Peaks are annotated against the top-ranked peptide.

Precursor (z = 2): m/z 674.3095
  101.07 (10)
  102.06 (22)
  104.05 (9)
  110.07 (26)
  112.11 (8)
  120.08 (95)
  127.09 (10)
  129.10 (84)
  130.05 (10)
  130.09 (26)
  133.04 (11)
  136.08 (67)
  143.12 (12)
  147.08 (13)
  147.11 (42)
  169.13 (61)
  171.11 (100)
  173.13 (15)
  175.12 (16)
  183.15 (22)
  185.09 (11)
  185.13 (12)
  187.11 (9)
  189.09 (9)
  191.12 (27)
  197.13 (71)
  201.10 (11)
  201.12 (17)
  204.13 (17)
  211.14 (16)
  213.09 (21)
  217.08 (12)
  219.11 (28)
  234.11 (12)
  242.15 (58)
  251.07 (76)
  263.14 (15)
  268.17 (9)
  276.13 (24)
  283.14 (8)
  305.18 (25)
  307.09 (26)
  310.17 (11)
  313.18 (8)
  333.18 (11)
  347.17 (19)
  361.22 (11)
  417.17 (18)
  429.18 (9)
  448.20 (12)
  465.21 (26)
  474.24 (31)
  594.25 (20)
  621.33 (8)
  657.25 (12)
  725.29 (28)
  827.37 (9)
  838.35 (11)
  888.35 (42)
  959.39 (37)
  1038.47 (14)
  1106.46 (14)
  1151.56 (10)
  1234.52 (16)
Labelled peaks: immonium E 102.06, immonium M 104.05, immonium F 120.08, y1-H2O 129.10, y1-NH3 130.09, immonium C(cam) 133.04, immonium Y 136.08, a2 143.12, y1 147.11, b2 171.11, internal AF-CO 191.12, y2-NH3 201.12, internal AF 219.11, b3 242.15, internal GAF 276.13, y3 305.18, internal GAFA 347.17, y4 465.21, y5 594.25, y6 725.29, y7 888.35, y8 959.39, y9 1106.46, y11 1234.52
First choice: IGAFAYMEC(cam)SAK 0.99
Molecular formula: C59H90N14O18S2
Monoisotopic mass: 1346.5999 Da
Bonds covered: 10 of 11
Precursor neutral mass: 1346.604 Da

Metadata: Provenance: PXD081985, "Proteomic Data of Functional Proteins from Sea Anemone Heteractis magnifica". Tissue lysed in urea buffer with protease inhibitors, 10 kDa ultrafiltration, TCEP reduction, iodoacetamide alkylation, acetone precipitation, trypsin digestion, C18 desalting; Easy-nanoLC 1200 with Q Exactive Plus, positive mode, HCD data-dependent acquisition. Experimental condition: organism: Heteractis magnifica; material: tentacle tissue. The digestion used trypsin. Note that fragmentation was by HCD.